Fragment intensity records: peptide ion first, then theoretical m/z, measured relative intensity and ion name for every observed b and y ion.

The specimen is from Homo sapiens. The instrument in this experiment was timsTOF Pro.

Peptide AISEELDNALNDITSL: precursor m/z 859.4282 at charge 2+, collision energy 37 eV
320.1816	100	y3
401.2031	42	b4
433.2657	55	y4
530.2457	44	b5
643.3297	34	b6
662.3356	64	y6
758.3567	86	b7
775.4196	31	y7
846.4567	15	y8
872.3996	58	b8
943.4367	59	b9
1056.5208	14	b10
1075.5266	22	y10
1285.5907	34	b12
1398.6747	38	b13
1499.7224	37	b14

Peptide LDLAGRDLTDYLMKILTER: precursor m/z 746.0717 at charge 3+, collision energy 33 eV
405.2092	70	y3
445.7600	93	y7(2+)
502.3021	42	y8(2+)
518.2933	100	y4
535.7775	48	b10(2+)
583.8337	73	y9(2+)
617.3091	63	b11(2+)
631.3774	72	y5
641.3472	47	y10(2+)
673.8512	37	b12(2+)
691.8710	46	y11(2+)
748.4131	13	y12(2+)
759.4723	28	y6
803.4189	46	b14(2+)
854.4730	61	b8
890.5128	37	y7
955.5208	39	b9
1070.5476	17	b10

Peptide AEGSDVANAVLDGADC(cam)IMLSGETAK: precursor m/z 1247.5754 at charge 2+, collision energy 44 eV
201.0870	100	b2
460.1674	64	b5
505.2617	43	y5
559.2358	24	b6
592.2937	50	y6
630.2729	34	b7
705.3777	24	y7
744.3159	15	b8
815.3530	20	b9
836.4182	23	y8
914.4214	45	b10
1027.5055	33	b11
1109.5330	27	y10
1142.5323	17	b12
1224.5599	26	y11
1352.6184	21	y13
1385.6179	48	b15

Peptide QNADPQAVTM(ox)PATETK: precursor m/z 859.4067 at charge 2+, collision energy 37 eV
314.1459	38	b3
429.1729	53	b4
478.2508	59	y4
646.3406	100	y6
654.2842	49	b6
725.3213	50	b7
793.3760	64	y7
824.3897	39	b8
894.4237	51	y8
925.4374	61	b9
993.4921	42	y9
1064.5293	24	y10
1072.4728	40	b10
1289.6406	38	y12